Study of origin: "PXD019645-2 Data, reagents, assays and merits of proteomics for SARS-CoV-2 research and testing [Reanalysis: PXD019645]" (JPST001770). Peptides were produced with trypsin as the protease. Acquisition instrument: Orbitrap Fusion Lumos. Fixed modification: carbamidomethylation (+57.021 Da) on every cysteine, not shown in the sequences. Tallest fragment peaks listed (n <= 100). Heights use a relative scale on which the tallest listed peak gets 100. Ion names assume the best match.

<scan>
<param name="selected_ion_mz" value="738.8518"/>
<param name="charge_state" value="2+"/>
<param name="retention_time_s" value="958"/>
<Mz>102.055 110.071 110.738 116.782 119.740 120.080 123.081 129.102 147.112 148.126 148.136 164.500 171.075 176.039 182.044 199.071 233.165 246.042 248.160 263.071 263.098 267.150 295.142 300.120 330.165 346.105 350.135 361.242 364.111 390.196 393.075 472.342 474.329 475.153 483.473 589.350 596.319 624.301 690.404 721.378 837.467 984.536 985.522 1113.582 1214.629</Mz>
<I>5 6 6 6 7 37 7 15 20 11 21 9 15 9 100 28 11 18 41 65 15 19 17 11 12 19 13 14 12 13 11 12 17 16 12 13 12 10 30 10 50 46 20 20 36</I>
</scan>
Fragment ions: 147.112 = y1 +K; 248.160 = y2 +T; 361.242 = y3 +I; 474.329 = y4 +L; 589.350 = y5 +D; 690.404 = y6 +T; 837.467 = y7 +F; 984.536 = y8 +F; 1113.582 = y9 +E; 1214.629 = y10 +T; 263.071 = b2 +DM[Oxidation]; 364.111 = b3 +T; 129.102 = y1-H2O; 199.071 = b2-CH4SO; 300.120 = b3-CH4SO; 346.105 = b3-H2O; 475.153 = b4-H2O; 267.150 = int(FF-CO); 295.142 = int(FF); 330.165 = int(TDL); 102.055 = imm E; 120.080 = imm F
ID: DM[Oxidation]TEFFTDLITK, probability 99%
PTMs: oxidation on M2; Molecular formula: C66H101N13O23S; Monoisotopic mass: 1475.6854 Da; Precursor error: +2.5 ppm; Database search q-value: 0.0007; Measured neutral mass: 1475.689 Da